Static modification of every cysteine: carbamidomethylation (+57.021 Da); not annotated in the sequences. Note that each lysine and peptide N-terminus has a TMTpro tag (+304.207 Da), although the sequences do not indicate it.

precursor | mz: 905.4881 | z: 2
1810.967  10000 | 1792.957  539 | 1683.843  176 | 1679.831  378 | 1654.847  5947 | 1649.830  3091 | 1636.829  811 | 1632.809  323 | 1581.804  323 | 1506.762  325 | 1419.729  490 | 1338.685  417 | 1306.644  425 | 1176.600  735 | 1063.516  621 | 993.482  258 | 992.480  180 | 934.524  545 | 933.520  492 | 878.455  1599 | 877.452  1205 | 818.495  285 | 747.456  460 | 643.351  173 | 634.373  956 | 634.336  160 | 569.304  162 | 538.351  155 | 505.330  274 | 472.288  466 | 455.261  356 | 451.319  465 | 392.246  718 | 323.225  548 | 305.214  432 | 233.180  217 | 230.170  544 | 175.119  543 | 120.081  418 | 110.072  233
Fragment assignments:
y1 +R 175.119
y4 +PLS 472.288
y6 +GN 643.351
y8 +FS 877.452
y9 +D 992.480
y10 +A 1063.516
y11 +I 1176.600
b1 +S 392.246
b2 +L 505.330
b3 +E 634.373
b4 +I 747.456
b5 +A 818.495
b6 +D 933.520
b10 1338.685
y4-NH3 455.261
y5-NH3 569.304
immonium F 120.081
intact tag 305.214
b6 isotope 934.524
Rank 1: SLEIADFSGNPLSR, secure
Modifications: only the fixed ones; Monoisotopic mass: 1808.9593 Da; Error: +1.3 ppm; Intensity explained: 26%; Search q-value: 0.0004; Residues the ladder does not order: F7-S8, G9-N10, P11-S13

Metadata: Species: Python bivittatus. The sample: material: heart ventricle tissue; mixed: pooled feeding timepoints (TMT multiplex). Digestion enzyme: trypsin. Recorded on Q Exactive HF-X. Note that fragments of known charge are reported as if singly charged.